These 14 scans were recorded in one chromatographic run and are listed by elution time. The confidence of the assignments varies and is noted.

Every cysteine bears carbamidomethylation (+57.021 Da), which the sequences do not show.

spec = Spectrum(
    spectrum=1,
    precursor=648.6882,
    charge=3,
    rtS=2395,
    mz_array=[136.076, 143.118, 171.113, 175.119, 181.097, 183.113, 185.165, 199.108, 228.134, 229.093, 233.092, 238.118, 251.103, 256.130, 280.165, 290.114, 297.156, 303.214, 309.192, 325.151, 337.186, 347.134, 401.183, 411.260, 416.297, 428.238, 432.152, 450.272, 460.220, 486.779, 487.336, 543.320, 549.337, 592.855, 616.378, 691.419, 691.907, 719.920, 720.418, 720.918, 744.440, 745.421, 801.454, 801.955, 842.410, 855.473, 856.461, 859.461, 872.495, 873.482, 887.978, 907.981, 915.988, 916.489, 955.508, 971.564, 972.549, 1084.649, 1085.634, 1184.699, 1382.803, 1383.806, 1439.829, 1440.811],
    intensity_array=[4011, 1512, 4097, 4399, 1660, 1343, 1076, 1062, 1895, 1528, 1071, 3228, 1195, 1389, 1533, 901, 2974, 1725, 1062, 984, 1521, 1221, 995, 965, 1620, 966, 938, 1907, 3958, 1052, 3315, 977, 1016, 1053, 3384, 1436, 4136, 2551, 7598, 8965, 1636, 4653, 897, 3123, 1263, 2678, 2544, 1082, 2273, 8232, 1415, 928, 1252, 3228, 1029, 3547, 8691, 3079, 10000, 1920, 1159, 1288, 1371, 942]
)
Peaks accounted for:
| m/z | ion |
|---|---|
| 136.076 | Y immonium |
| 143.118 | a2 |
| 171.113 | b2 |
| 175.119 | y1 |
| 181.097 | int(PT-18) |
| 199.108 | int(PT) |
| 228.134 | b3 |
| 229.093 | int(GGN) |
| 238.118 | int(GPT-18) |
| 256.130 | int(GPT) |
| 303.214 | y2 |
| 325.151 | b4-17 |
| 411.260 | int(PTVL) |
| 416.297 | y3 |
| 428.238 | y7-18^2+ |
| 486.779 | y8^2+ |
| 487.336 | y4 |
| 543.320 | y9^2+ |
| 592.855 | y10^2+ |
| 616.378 | y5 |
| 691.907 | y12^2+ |
| 720.418 | y13^2+ |
| 720.918 | y13^2+ isotope |
| 745.421 | y6 |
| 801.955 | y14^2+ |
| 842.410 | b9-17 |
| 855.473 | y7-18 |
| 856.461 | y7-17 |
| 873.482 | y7 |
| 915.988 | y17^2+ |
| 972.549 | y8 |
| 1085.634 | y9 |
| 1184.699 | y10 |
| 1382.803 | y12 |
| 1383.806 | y12 isotope |
| 1439.829 | y13 |
Sequences that fit:
  LGGNYGPTVLVQQ[Deamidated]EALKR, moderate
  LGGNYGPTVLVQ[Deamidated]QEALKR, very weak

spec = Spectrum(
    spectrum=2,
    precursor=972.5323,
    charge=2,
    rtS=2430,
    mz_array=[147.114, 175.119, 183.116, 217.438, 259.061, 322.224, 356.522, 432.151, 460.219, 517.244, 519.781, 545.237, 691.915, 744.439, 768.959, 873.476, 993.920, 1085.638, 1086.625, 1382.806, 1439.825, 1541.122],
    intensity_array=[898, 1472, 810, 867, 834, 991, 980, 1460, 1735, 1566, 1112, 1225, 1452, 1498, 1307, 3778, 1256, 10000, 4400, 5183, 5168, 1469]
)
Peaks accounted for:
| m/z | ion |
|---|---|
| 175.119 | y1 |
| 545.237 | b6-17 |
| 744.439 | y6 |
| 873.476 | y7 |
| 1085.638 | y9 |
| 1382.806 | y12 |
| 1439.825 | y13 |
Sequences that fit:
  LGGNYGPTVLVQ[Deamidated]QEALKR, strong
Bonds covered: 6 of 17

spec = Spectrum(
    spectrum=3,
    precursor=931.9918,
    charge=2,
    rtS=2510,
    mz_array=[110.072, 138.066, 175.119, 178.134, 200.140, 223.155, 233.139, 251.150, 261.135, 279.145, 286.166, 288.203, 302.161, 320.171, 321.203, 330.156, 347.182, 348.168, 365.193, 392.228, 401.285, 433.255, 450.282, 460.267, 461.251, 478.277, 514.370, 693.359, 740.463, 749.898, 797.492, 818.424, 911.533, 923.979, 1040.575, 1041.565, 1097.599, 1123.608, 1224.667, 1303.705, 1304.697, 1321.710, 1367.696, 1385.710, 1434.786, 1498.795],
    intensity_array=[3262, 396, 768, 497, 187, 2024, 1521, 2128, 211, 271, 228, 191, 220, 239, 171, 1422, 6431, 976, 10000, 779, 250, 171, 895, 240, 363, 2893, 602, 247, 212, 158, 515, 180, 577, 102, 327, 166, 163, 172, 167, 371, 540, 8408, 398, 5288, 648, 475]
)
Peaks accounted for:
| m/z | ion |
|---|---|
| 110.072 | H immonium |
| 175.119 | y1 |
| 200.140 | a2 |
| 223.155 | int(LH-28) |
| 251.150 | int(LH) |
| 288.203 | y2 |
| 347.182 | b3-18 |
| 348.168 | b3-17 |
| 365.193 | b3 |
| 401.285 | y3 |
| 450.282 | a4 |
| 460.267 | b4-18 |
| 461.251 | b4-17 |
| 478.277 | b4 |
| 514.370 | y4 |
| 693.359 | y12^2+ |
| 740.463 | y6 |
| 749.898 | y13^2+ |
| 797.492 | y7 |
| 818.424 | y14^2+ |
| 911.533 | y8 |
| 1040.575 | y9 |
| 1123.608 | y10-64 |
| 1321.710 | y12-64 |
| 1367.696 | y12-18 |
| 1385.710 | y12 |
| 1434.786 | y13-64 |
| 1498.795 | y13 |
Sequences that fit:
  NLHIPTM[Oxidation]ENGPELILR, very strong
Bonds covered: 11 of 15

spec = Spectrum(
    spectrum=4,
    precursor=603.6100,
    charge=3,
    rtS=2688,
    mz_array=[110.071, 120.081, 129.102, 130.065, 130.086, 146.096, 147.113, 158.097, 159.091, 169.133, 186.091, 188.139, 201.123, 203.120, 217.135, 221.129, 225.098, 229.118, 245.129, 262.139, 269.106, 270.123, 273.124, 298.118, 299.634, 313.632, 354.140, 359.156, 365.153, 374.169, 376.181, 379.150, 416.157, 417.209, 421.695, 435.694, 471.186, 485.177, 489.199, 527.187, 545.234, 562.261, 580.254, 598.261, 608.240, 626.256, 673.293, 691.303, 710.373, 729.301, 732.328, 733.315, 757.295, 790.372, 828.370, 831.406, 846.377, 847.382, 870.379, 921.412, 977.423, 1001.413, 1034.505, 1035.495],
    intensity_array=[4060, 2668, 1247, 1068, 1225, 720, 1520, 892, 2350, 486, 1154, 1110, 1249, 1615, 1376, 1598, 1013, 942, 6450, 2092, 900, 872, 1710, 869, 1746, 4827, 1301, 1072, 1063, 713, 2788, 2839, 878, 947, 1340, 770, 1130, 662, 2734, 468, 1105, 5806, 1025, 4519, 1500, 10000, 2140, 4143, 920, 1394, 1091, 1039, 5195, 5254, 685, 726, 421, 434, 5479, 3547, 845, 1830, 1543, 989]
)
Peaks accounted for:
| m/z | ion |
|---|---|
| 110.071 | H immonium |
| 120.081 | F immonium |
| 129.102 | y1-18 |
| 130.086 | y1-17 |
| 147.113 | y1 |
| 159.091 | W immonium |
| 201.123 | int(VE-28) |
| 229.118 | int(VE) |
| 262.139 | y2 |
| 269.106 | int(HM) |
| 273.124 | b2-18 |
| 313.632 | b5-18^2+ |
| 354.140 | int(TDH) |
| 359.156 | y3-17 |
| 374.169 | b3-18 |
| 376.181 | y3 |
| 379.150 | b6-18^2+ |
| 416.157 | int(WND) |
| 435.694 | b7-18^2+ |
| 485.177 | int(TDHM) |
| 489.199 | b4-18 |
| 545.234 | y4-17 |
| 562.261 | y4 |
| 626.256 | b5-18 |
| 673.293 | y5-18 |
| 691.303 | y5 |
| 757.295 | b6-18 |
| 790.372 | y6 |
| 870.379 | b7-18 |
| 921.412 | y7 |
| 1001.413 | b8-18 |
| 1034.505 | y8 |
Sequences that fit:
  [Acetyl]-TFTDHMLMVEWNDK, strong
Bonds covered: 8 of 13

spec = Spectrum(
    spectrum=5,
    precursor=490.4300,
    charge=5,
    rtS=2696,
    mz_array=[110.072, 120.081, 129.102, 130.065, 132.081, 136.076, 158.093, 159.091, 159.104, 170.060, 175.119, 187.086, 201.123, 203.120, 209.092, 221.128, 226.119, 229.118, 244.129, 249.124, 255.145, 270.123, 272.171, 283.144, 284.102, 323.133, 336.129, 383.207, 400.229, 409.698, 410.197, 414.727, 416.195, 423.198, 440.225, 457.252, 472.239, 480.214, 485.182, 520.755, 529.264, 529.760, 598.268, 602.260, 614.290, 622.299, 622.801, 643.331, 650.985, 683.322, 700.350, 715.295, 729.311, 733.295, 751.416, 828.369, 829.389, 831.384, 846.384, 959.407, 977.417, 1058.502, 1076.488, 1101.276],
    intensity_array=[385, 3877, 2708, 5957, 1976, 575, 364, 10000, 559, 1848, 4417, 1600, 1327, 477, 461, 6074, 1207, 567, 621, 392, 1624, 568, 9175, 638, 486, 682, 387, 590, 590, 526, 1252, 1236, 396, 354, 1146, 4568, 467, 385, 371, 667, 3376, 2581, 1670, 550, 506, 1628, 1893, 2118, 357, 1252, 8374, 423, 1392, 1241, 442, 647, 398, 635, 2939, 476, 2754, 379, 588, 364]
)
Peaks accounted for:
| m/z | ion |
|---|---|
| 110.072 | H immonium |
| 120.081 | F immonium |
| 158.093 | y1-17 |
| 159.091 | W immonium |
| 175.119 | y1 |
| 201.123 | int(VE-28) |
| 221.128 | a2 |
| 226.119 | int(QP) |
| 229.118 | int(VE) |
| 244.129 | int(DK) |
| 249.124 | b2 |
| 255.145 | y2-17 |
| 272.171 | y2 |
| 383.207 | y3-17 |
| 400.229 | y3 |
| 414.727 | y7^2+ |
| 440.225 | y4-17 |
| 457.252 | y4 |
| 472.239 | y8^2+ |
| 480.214 | b8-18^2+ |
| 485.182 | int(TDHM) |
| 520.755 | y9-17^2+ |
| 529.264 | y9^2+ |
| 602.260 | b5 |
| 622.299 | y10^2+ |
| 622.801 | y10^2+ isotope |
| 643.331 | y5 |
| 683.322 | y6-17 |
| 700.350 | y6 |
| 715.295 | b6-18 |
| 733.295 | b6 |
| 828.369 | b7-18 |
| 846.384 | b7 |
| 959.407 | b8-18 |
| 977.417 | b8 |
| 1076.488 | b9 |
Sequences that fit:
  TFTDHMLMVEWNDKGWGQPR, very strong
Bonds covered: 16 of 19

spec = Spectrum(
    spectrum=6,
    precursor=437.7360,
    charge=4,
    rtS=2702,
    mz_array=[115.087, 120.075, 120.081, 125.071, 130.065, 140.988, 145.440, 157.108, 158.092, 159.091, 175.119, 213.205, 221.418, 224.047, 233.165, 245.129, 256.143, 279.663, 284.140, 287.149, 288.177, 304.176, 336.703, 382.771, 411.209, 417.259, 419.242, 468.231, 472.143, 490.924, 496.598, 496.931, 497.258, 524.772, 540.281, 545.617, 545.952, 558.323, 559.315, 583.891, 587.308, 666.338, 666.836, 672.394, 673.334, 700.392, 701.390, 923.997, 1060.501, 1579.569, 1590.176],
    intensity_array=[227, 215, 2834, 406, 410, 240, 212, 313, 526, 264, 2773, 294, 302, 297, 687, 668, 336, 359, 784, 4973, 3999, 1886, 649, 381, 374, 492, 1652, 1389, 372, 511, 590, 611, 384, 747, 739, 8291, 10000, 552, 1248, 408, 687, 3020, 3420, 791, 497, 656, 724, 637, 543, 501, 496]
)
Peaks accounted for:
| m/z | ion |
|---|---|
| 120.081 | F immonium |
| 157.108 | y1-18 |
| 158.092 | y1-17 |
| 159.091 | W immonium |
| 175.119 | y1 |
| 233.165 | a2 |
| 256.143 | int(PW-28) |
| 279.663 | y4-17^2+ |
| 284.140 | int(PW) |
| 288.177 | y4^2+ |
| 304.176 | int(FR) |
| 411.209 | y6^2+ |
| 417.259 | b3 |
| 419.242 | y3 |
| 468.231 | y7^2+ |
| 496.598 | y11^3+ |
| 496.931 | y11^3+ isotope |
| 524.772 | y8^2+ |
| 545.617 | y12^3+ |
| 545.952 | y12^3+ isotope |
| 558.323 | y4-17 |
| 587.308 | int(FRPW) |
| 666.338 | y10^2+ |
| 666.836 | y10^2+ isotope |
| 672.394 | a5 |
| 700.392 | b5 |
Sequences that fit:
  LFRPWLNMDRMLR, very strong
Bonds covered: 9 of 12

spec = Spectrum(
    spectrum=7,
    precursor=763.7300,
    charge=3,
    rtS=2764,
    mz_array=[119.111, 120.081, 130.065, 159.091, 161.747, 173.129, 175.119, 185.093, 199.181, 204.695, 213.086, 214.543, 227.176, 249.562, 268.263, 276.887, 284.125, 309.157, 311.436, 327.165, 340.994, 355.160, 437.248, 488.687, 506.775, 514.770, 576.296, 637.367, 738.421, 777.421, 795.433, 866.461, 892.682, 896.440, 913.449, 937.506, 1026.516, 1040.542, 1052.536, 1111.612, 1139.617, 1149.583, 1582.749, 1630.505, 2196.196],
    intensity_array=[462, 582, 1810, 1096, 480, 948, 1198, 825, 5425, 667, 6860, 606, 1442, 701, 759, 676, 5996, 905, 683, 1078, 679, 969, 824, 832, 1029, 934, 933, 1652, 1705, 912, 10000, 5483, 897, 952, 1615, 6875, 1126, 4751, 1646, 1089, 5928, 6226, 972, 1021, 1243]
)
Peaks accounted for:
| m/z | ion |
|---|---|
| 159.091 | W immonium |
| 175.119 | y1 |
| 185.093 | int(PD-28) |
| 213.086 | int(PD) |
| 284.125 | int(PDA) |
| 355.160 | int(PDAA) |
| 437.248 | y3 |
| 637.367 | y5 |
| 738.421 | y6 |
| 777.421 | y7-18 |
| 795.433 | y7 |
| 866.461 | y8 |
| 937.506 | y9 |
| 1052.536 | y10 |
| 1149.583 | y11 |
Sequences that fit:
  [Acetyl]-LIEVDKDWVPDAAGTSLYVR, moderate
  LIEVDK[Acetyl]DWVPDAAGTSLYVR, very weak

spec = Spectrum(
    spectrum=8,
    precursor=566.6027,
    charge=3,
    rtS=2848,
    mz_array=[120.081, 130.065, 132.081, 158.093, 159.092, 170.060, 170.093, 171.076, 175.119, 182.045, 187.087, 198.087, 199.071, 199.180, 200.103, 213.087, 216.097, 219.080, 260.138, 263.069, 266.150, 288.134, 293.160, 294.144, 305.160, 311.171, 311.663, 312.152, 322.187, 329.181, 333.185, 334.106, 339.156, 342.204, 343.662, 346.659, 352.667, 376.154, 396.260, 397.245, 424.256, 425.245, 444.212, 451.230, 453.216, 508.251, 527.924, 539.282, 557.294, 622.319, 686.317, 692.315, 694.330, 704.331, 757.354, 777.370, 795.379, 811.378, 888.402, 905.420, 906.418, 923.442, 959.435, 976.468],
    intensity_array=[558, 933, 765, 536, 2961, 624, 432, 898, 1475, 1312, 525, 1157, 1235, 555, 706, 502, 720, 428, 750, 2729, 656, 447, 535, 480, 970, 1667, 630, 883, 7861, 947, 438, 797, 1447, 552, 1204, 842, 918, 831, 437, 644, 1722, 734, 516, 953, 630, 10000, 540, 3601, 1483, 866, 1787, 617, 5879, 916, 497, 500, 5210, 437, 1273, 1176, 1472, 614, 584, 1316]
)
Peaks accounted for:
| m/z | ion |
|---|---|
| 120.081 | F immonium |
| 158.093 | y1-17 |
| 159.092 | W immonium |
| 175.119 | y1 |
| 198.087 | b2-18 |
| 199.071 | b2-17 |
| 200.103 | int(AQ) |
| 216.097 | b2 |
| 219.080 | int(M[Oxidation]A) |
| 260.138 | int(TW-28) |
| 263.069 | int(DM[Oxidation]) |
| 288.134 | int(TW) |
| 305.160 | y2-17 |
| 311.171 | b3-18 |
| 312.152 | b3-17 |
| 322.187 | y2 |
| 329.181 | b3 |
| 334.106 | int(DM[Oxidation]A) |
| 339.156 | y5-17^2+ |
| 342.204 | int(LLD) |
| 376.154 | int(LDM[Oxidation]) |
| 424.256 | b4-18 |
| 451.230 | y3 |
| 453.216 | y7-18^2+ |
| 508.251 | y4 |
| 539.282 | b5-18 |
| 557.294 | b5 |
| 686.317 | b6-18 |
| 694.330 | y5 |
| 704.331 | b6 |
| 757.354 | b7-18 |
| 777.370 | y6-18 |
| 795.379 | y6 |
| 905.420 | y7-18 |
| 906.418 | y7-17 |
| 923.442 | y7 |
| 976.468 | y8-18 |
Sequences that fit:
  QSLLDM[Oxidation]AQTWGEFR, very strong
Bonds covered: 11 of 13

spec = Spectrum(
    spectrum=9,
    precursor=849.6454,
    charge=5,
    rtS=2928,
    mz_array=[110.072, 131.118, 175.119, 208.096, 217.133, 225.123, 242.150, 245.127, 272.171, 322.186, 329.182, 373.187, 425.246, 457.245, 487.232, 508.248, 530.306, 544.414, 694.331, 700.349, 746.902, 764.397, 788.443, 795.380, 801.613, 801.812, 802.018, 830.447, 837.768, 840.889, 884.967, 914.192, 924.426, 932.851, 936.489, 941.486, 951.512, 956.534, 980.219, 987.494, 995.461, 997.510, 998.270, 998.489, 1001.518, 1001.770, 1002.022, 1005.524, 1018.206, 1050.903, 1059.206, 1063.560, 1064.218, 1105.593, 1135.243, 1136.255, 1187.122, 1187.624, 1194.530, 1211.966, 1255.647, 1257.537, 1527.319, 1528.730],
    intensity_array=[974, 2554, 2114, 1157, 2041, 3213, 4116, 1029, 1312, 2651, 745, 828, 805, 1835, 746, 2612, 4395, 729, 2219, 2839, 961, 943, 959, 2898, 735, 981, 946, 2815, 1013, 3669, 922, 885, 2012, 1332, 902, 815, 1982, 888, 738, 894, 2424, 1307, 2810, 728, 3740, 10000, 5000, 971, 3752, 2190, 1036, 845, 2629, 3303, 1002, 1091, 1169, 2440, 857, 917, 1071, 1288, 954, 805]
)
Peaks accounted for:
| m/z | ion |
|---|---|
| 110.072 | H immonium |
| 175.119 | y1 |
| 225.123 | b2-17 |
| 242.150 | b2 |
| 329.182 | int(NLT) |
| 373.187 | int(QPF) |
| 487.232 | int(PFQN) |
| 530.306 | y4 |
| 746.902 | y13^2+ |
| 830.447 | y7 |
| 884.967 | y15^2+ |
| 936.489 | b17^2+ |
| 941.486 | y16^2+ |
| 1005.524 | y17^2+ |
| 1018.206 | y27^3+ |
| 1105.593 | y9 |
| 1135.243 | y30^3+ |
| 1187.122 | y20^2+ |
| 1187.624 | y20^2+ isotope |
| 1255.647 | y21^2+ |
Sequences that fit:
  IQPFQNLTLHPASSSLHYSLQLFEGMKAFKGKDQQVR, strong
Bonds covered: 13 of 36

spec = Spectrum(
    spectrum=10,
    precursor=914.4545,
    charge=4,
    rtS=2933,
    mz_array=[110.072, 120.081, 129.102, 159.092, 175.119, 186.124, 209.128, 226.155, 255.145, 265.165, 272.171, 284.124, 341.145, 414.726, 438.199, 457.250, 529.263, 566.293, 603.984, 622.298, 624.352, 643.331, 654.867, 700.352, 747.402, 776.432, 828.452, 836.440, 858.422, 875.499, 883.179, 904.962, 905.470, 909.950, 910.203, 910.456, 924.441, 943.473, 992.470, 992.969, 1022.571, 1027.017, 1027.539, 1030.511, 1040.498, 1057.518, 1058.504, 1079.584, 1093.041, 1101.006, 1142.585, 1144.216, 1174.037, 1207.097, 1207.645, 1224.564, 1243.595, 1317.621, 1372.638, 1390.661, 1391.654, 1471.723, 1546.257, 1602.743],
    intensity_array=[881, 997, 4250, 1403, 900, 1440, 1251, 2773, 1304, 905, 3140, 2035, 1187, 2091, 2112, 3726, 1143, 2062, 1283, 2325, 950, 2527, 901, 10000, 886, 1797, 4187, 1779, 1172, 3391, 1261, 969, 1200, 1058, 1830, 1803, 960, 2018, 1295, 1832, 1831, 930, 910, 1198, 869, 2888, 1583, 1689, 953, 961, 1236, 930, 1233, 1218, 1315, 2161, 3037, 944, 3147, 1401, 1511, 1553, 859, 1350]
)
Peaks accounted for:
| m/z | ion |
|---|---|
| 110.072 | H immonium |
| 120.081 | F immonium |
| 159.092 | W immonium |
| 175.119 | y1 |
| 186.124 | int(GK) |
| 209.128 | b2-17 |
| 226.155 | b2 |
| 255.145 | y2-17 |
| 265.165 | b3-18 |
| 272.171 | y2 |
| 284.124 | int(PGE) |
| 341.145 | int(GPGE) |
| 414.726 | y7^2+ |
| 438.199 | int(PGPGE) |
| 457.250 | y4 |
| 529.263 | y9^2+ |
| 566.293 | b6 |
| 622.298 | y10^2+ |
| 643.331 | y5 |
| 654.867 | b13^2+ |
| 700.352 | y6 |
| 776.432 | b8 |
| 828.452 | y7 |
| 836.440 | b16^2+ |
| 858.422 | y14^2+ |
| 875.499 | b9 |
| 904.962 | b17^2+ |
| 905.470 | b17^2+ isotope |
| 909.950 | parent-18^4+ |
| 910.203 | parent-17^4+ |
| 910.456 | parent-17^4+ isotope |
| 943.473 | y8 |
| 992.470 | y16^2+ |
| 992.969 | y16^2+ isotope |
| 1022.571 | b10 |
| 1027.017 | b19^2+ |
| 1030.511 | y26^3+ |
| 1040.498 | y9-17 |
| 1057.518 | y9 |
| 1079.584 | b11 |
| 1174.037 | y19^2+ |
| 1224.564 | y20^2+ |
| 1243.595 | y10 |
| 1372.638 | y11 |
| 1390.661 | y23^2+ |
| 1471.723 | y12 |
| 1602.743 | y13 |
Sequences that fit:
  KPGPGEPLVFGKTFTDHMLMVEWNDKGWGQPR, very strong
Bonds covered: 23 of 31

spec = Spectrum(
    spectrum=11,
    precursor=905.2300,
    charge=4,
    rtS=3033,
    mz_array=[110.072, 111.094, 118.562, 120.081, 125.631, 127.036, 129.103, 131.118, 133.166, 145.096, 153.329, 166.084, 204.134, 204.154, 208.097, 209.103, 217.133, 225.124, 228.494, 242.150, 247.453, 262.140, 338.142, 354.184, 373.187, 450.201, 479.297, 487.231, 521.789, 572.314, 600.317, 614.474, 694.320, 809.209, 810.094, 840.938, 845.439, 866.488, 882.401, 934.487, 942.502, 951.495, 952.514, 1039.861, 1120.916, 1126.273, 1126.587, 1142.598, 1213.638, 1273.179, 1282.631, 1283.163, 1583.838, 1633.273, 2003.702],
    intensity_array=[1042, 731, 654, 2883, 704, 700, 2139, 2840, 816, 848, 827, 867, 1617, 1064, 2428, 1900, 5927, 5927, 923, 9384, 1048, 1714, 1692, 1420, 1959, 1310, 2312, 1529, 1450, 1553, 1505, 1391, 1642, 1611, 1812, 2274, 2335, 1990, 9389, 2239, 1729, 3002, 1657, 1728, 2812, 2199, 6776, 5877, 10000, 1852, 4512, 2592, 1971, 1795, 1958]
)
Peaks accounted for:
| m/z | ion |
|---|---|
| 110.072 | H immonium |
| 120.081 | F immonium |
| 129.103 | y1-18 |
| 204.134 | y2 |
| 225.124 | b2-17 |
| 242.150 | b2 |
| 373.187 | int(QPF) |
| 479.297 | y4 |
| 487.231 | int(PFQN) |
| 600.317 | int(PFQNL) |
| 866.488 | y8 |
| 942.502 | b8 |
| 1142.598 | y10 |
| 1213.638 | y22^2+ |
| 1583.838 | y14 |
Sequences that fit:
  IQPFQNLTLHPASSSLHYSLQLFEGMKAFKGK, strong
Bonds covered: 8 of 31

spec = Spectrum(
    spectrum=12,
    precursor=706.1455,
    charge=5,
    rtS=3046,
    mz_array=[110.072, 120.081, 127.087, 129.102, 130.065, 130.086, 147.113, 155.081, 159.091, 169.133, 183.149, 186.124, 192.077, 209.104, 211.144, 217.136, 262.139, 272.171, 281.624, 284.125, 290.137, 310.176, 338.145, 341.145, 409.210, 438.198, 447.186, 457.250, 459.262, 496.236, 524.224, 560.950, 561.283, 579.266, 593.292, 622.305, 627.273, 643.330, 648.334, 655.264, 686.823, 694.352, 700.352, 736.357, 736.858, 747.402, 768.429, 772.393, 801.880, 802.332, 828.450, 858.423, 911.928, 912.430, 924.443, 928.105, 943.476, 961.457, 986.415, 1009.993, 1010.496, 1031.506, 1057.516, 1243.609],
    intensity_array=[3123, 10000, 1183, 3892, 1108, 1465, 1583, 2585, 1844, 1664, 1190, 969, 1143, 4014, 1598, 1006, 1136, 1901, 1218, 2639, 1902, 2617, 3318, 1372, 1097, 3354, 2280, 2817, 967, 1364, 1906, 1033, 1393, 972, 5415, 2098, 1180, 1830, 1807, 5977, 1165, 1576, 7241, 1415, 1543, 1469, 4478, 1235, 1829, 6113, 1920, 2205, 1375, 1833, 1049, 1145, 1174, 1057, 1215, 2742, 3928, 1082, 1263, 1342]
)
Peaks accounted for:
| m/z | ion |
|---|---|
| 110.072 | H immonium |
| 120.081 | F immonium |
| 127.087 | a2 |
| 155.081 | b2 |
| 159.091 | W immonium |
| 272.171 | y2 |
| 284.125 | int(PGE) |
| 341.145 | int(GPGE) |
| 438.198 | b5 |
| 457.250 | y4 |
| 560.950 | b16^3+ |
| 561.283 | b16^3+ isotope |
| 622.305 | y10^2+ |
| 643.330 | y5 |
| 648.334 | b7 |
| 686.823 | y11^2+ |
| 700.352 | y6 |
| 736.357 | y12^2+ |
| 736.858 | y12^2+ isotope |
| 747.402 | b8 |
| 772.393 | b15^2+ |
| 801.880 | y13^2+ |
| 828.450 | y7 |
| 858.423 | y14^2+ |
| 943.476 | y8 |
| 1057.516 | y9 |
Sequences that fit:
  PGPGEPLVFGKTFTDHMLMVEWNDKGWGQPR, very strong
Bonds covered: 18 of 30

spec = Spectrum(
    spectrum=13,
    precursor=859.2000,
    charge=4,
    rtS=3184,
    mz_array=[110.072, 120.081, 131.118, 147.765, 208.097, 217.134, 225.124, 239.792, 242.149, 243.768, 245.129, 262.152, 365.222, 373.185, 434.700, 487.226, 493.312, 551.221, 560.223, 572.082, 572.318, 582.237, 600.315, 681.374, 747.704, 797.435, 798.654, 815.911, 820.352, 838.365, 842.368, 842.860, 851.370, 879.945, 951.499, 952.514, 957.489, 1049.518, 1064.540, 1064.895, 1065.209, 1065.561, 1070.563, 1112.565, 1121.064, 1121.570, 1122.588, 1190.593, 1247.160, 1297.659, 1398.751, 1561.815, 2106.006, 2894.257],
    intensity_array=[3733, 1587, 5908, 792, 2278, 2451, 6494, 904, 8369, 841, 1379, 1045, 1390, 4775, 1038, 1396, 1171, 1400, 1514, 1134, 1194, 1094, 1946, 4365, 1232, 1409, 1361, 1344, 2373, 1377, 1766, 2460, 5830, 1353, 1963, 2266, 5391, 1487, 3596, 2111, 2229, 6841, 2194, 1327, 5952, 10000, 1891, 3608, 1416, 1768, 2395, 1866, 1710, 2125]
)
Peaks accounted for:
| m/z | ion |
|---|---|
| 110.072 | H immonium |
| 120.081 | F immonium |
| 225.124 | b2-17 |
| 242.149 | b2 |
| 365.222 | y3 |
| 373.185 | int(QPF) |
| 487.226 | int(PFQN) |
| 493.312 | y4 |
| 600.315 | int(PFQNL) |
| 681.374 | y6 |
| 747.704 | y20^3+ |
| 957.489 | y8 |
| 1064.540 | y28^3+ |
| 1070.563 | y9 |
| 1112.565 | y20-17^2+ |
| 1121.064 | y20^2+ |
| 1121.570 | y20^2+ isotope |
| 1398.751 | y12 |
| 1561.815 | y13 |
Sequences that fit:
  IQPFQNLTLHPASSSLHYSLQLFEGMKAFK with an M+1 precursor, strong
Bonds covered: 9 of 29

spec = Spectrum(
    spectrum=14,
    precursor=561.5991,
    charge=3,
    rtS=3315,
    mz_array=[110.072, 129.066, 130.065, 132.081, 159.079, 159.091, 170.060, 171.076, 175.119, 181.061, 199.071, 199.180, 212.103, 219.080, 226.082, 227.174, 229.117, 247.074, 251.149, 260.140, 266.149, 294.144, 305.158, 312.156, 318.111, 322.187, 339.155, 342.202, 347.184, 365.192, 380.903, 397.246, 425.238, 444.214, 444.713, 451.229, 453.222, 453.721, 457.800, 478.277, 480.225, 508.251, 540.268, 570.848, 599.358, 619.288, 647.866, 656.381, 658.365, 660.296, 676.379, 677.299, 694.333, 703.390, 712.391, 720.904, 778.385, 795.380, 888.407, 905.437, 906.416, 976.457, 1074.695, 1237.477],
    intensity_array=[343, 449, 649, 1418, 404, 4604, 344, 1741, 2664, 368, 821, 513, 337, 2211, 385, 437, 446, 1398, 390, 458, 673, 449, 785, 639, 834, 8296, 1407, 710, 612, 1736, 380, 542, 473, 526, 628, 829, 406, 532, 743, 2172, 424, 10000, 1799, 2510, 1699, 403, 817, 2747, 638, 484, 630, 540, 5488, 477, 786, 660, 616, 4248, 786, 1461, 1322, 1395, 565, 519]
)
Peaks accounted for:
| m/z | ion |
|---|---|
| 159.091 | W immonium |
| 175.119 | y1 |
| 199.071 | b2-18 |
| 199.180 | int(LL-28) |
| 219.080 | int(DM-28) |
| 227.174 | int(LL) |
| 229.117 | int(LD) |
| 247.074 | int(DM) |
| 305.158 | y2-17 |
| 312.156 | b3-18 |
| 318.111 | int(DMA) |
| 322.187 | y2 |
| 339.155 | y5-17^2+ |
| 342.202 | int(LLD) |
| 425.238 | b4-18 |
| 451.229 | y3 |
| 453.222 | y7-18^2+ |
| 508.251 | y4 |
| 540.268 | b5-18 |
| 677.299 | y5-17 |
| 694.333 | y5 |
| 795.380 | y6 |
| 888.407 | b8 |
| 906.416 | y7-17 |
| 976.457 | y8-18 |
Sequences that fit:
  Q[Deamidated]SLLDMAQTWGEFR, strong
Bonds covered: 6 of 13

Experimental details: The material is from Homo sapiens. Protease for the digest: trypsin. Precursor fragmentation: HCD.